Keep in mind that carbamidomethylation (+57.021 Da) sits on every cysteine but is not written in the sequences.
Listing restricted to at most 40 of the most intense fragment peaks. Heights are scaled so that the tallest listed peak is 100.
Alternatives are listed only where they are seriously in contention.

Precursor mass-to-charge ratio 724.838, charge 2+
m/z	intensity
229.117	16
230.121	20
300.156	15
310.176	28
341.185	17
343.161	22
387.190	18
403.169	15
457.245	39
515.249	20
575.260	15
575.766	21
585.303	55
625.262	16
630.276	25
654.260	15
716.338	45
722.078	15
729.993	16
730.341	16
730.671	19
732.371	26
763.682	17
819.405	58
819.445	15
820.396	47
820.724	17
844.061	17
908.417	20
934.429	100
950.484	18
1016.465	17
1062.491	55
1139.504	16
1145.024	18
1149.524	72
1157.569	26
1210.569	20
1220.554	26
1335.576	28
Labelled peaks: 229.117 b2, 300.156 b3, 310.176 y2, 387.190 b4, 457.245 y3, 515.249 b5, 575.260 y9²⁺, 575.766 y9²⁺+i, 585.303 y4, 630.276 b6, 732.371 y5, 819.405 y6, 934.429 y7, 1062.491 y8, 1139.504 b10, 1149.524 y9, 1220.554 y10, 1335.576 y11
What it could be:
  IDASQDSFQFYK (confidence 99%)
Theoretical neutral mass: 1447.6620 Da | Bonds covered: 10 of 11 | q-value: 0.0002 | Termini: one end was not made by the enzyme | Residues whose order the peaks leave open: Y11-K12

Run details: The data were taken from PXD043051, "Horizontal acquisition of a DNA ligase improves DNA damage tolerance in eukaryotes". The origin of the sample is Adineta vaga. Sample details: material: whole animal soluble protein extract. Peptides were produced with trypsin as the protease. Instrument | timsTOF Pro.